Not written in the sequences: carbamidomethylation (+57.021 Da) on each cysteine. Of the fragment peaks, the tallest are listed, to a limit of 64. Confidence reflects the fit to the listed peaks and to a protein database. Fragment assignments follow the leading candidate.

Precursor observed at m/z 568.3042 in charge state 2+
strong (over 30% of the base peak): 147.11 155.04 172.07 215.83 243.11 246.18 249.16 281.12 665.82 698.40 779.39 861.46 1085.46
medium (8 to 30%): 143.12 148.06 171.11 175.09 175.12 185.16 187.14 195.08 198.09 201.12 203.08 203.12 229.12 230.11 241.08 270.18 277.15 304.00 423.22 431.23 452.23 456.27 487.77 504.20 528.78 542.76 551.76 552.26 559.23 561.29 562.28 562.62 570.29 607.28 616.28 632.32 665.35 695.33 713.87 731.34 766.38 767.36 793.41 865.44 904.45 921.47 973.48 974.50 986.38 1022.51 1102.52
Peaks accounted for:
147.11 y1
187.14 a2
423.22 y3
452.23 y7-H2O(2+)
552.26 y4
665.35 y5
793.41 y6
904.45 y7-NH3
921.47 y7
1022.51 y8
Leading candidate: LTQQLEFEK (prob. 90%)
Modified residues: none
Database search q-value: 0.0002
Organism: Bos taurus
Precursor neutral mass: 1134.594 Da
Residues whose order the peaks leave open: F7-E8
Probably co-isolated: GNAMVEEGHFAAEDVK, charge 3, m/z 568.59; its peaks: b2 172.07, b3 243.11, y2 246.18, y5 561.29, y6 632.32, y7 779.39, y10 1102.52

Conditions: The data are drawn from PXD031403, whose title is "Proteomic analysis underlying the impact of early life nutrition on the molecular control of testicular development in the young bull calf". The sample derives from Bos taurus. Holstein bull calves were fed a high or moderate plane of nutrition for the first 12 weeks of life. Testes parenchyma proteomes were compared to see how early life nutrition affects testicular development. The proteins had been digested by trypsin. Measured on Q Exactive (HCD).